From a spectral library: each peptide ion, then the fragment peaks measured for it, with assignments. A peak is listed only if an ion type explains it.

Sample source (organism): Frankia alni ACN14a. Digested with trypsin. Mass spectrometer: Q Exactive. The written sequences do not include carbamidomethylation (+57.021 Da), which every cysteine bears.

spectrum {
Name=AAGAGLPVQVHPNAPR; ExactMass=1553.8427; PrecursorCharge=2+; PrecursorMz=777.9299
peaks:
110.072,9 <imm H>
169.133,4 <internal-PV-28>
175.119,5 <y(1)>
186.087,10 <internal-NA>
197.128,4 <internal-PV>
200.103,6 <b(3)>
211.144,4 <internal-LP>
242.149,3 <internal-AGL>
257.124,15 <internal-AGAG>
268.165,5 <internal-GLP>
272.172,6 <y(2)>
283.141,6 <internal-PNA>
299.170,3 <internal-GAGL>
300.167,9 <a(5)>
325.187,13 <internal-PVQ>
328.161,15 <b(5)>
339.202,9 <internal-AGLP>
413.251,23 <a(6)>
423.233,6 <b(6)-18>
441.246,8 <b(6)>
554.305,32 <y(5)>
557.809,35 <y(10)(2+)>
561.311,4 <internal-PVQVH>
614.346,4 <y(11)(2+)>
691.363,23 <y(6)>
790.430,9 <y(7)>
918.492,12 <y(8)>
1001.550,6 <b(11)>
1017.562,4 <y(9)>
1097.586,4 <y(10)-17>
1114.612,100 <y(10)>
1284.711,5 <y(12)>
}
Conf.: very strong

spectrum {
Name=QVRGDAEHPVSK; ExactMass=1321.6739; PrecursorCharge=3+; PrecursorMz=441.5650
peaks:
110.072,100 <imm H>
129.103,29 <y(1)-18>
130.087,16 <y(1)-17>
147.113,15 <y(1)>
169.134,17 <internal-PV-28>
197.129,7 <internal-PV>
234.144,35 <y(2)>
284.163,18 <y(5)(2+)>
333.214,5 <y(3)>
430.266,32 <y(4)>
435.563,7 <p-18(3+)>
438.704,8 <b(8)-17(2+)>
447.215,23 <b(8)(2+)>
545.278,6 <b(10)(2+)>
556.282,17 <b(5)>
579.785,5 <b(11)-18(2+)>
627.324,6 <b(6)>
739.334,7 <b(7)-17>
756.362,40 <b(7)>
876.393,6 <b(8)-17>
893.413,7 <b(8)>
}
Conf.: very strong

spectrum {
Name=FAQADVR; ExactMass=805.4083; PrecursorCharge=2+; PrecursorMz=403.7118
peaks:
72.082,27 <imm V>
84.045,7 <imm Q-17>
101.072,17 <imm Q>
112.088,8 <imm R-17>
120.081,100 <imm F>
158.093,12 <y(1)-17>
175.119,64 <y(1)>
191.118,42 <a(2)>
219.113,14 <b(2)>
274.188,59 <y(2)>
285.654,13 <y(5)-18(2+)>
389.211,6 <y(3)>
460.250,12 <y(4)>
571.286,6 <y(5)-17>
588.310,17 <y(5)>
659.349,9 <y(6)>
}
Conf.: very strong